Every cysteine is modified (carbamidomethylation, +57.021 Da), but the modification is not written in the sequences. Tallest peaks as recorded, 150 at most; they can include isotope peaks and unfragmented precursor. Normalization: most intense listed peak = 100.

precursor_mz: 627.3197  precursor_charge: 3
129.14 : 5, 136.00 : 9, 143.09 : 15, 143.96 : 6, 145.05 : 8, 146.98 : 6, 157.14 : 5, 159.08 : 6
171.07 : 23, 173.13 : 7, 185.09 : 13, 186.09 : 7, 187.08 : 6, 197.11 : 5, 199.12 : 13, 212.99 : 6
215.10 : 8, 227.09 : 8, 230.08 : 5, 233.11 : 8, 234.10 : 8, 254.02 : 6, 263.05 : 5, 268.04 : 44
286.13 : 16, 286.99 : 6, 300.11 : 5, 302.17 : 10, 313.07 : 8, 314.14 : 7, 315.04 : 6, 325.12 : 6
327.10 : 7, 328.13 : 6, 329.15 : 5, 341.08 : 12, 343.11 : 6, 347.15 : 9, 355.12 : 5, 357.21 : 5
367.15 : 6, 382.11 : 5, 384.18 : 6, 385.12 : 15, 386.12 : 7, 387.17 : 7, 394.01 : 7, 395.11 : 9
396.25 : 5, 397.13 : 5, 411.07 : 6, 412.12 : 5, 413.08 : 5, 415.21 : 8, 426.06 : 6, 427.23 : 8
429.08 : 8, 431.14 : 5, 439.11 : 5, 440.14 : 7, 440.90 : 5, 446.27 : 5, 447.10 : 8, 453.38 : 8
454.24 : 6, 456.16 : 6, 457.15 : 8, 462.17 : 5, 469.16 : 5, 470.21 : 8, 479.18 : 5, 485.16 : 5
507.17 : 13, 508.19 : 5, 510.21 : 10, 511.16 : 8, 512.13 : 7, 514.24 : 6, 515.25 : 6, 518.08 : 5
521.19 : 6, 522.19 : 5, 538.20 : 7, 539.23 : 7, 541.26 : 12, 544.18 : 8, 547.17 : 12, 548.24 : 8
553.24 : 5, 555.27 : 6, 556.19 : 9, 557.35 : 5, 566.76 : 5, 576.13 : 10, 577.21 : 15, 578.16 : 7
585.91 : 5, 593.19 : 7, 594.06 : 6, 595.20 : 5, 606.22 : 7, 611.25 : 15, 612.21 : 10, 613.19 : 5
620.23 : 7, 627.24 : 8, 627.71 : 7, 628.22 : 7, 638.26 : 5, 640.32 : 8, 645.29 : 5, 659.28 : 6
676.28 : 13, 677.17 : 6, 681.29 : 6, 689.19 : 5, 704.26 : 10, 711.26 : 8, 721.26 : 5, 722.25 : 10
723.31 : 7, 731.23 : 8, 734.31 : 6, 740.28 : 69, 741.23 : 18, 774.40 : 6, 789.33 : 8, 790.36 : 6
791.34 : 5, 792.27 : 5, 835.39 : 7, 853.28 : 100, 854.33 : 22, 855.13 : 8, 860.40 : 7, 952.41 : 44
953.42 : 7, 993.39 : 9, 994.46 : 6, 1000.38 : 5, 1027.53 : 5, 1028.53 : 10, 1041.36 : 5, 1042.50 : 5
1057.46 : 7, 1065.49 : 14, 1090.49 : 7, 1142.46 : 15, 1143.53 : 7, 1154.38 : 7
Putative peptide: GITANVVAPGFIETDM[Oxidation]TK [99%]
Calculated monoisotopic mass: 1878.9397 Da
Error: -1.3 ppm
Bond coverage: 11 of 17
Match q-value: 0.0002
Protein match: 3-oxoacyl-[acyl-carrier-protein] reductase (Tery_3438, Q10YZ3)
Protein positions: 185-202
Taxon: Trichodesmium erythraeum
Observed mass: 1878.937 Da
Stretches of unproven order: G1-I2, T3-A4, V7-P9, M16-K18
Matched peaks:
m/z 853.28: y7
m/z 740.28: y6
m/z 171.07: b2
m/z 854.33: y7 isotope
m/z 741.23: y6 isotope
m/z 611.25: y5
m/z 143.09: a2
m/z 722.25: y6-H2O
m/z 510.21: y4
m/z 556.19: b6
m/z 395.11: y3
m/z 457.15: b5
m/z 1057.46: y9
m/z 835.39: y7-H2O
m/z 343.11: b4
m/z 1000.38: y8
m/z 1027.53: b11

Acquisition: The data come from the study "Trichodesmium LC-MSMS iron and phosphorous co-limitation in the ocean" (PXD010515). The sample under study is from Trichodesmium erythraeum IMS101. Conditions of this sample: strain: IMS101. enzyme=trypsin. Run on Orbitrap Fusion. Fragment tolerance: 0.5 m/z.